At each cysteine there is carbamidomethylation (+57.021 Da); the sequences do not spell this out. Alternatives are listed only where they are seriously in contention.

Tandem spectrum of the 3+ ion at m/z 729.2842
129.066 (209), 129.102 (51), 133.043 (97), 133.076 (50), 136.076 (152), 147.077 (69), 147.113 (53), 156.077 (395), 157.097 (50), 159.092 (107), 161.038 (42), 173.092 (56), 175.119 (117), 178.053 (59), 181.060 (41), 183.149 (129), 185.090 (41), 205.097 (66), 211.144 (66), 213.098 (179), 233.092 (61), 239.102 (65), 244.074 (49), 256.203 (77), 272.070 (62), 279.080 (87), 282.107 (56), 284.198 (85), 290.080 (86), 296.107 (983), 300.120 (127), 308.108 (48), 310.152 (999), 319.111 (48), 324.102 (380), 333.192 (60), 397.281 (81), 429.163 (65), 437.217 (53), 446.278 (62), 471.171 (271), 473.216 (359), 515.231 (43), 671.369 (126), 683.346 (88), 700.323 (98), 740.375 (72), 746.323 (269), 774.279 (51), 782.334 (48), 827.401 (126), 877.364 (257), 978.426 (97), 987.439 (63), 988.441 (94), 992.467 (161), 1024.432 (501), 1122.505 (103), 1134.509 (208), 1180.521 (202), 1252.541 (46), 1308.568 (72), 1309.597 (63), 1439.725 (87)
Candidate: ECPSDECGAGVFMGS[+27.9949]HFDR, probability 40%; or anything else, probability 60%
Peaks accounted for:
mz,ion
175.119,y_1
437.217,y_3
746.323,y_6
877.364,y_7
1024.432,y_8
1180.521,y_10
1308.568,y_12
290.080,b_2
272.070,b_2-H2O
133.043,imm(C(cam))

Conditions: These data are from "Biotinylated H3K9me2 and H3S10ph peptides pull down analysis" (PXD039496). Sample organism: Mus musculus. Sample details: strain: EGFP-SSC cell line; material: spermatogonial stem cell lysate; treatment: H3K9me2 peptide bait; time: 48 h differentiation co-culture; extract: biotin-streptavidin peptide pull-down, on-bead digest. Proteins were digested with trypsin. Instrument = Orbitrap Fusion Lumos. Processing: isotope clusters collapsed and converted to charge 1; other peaks left as measured.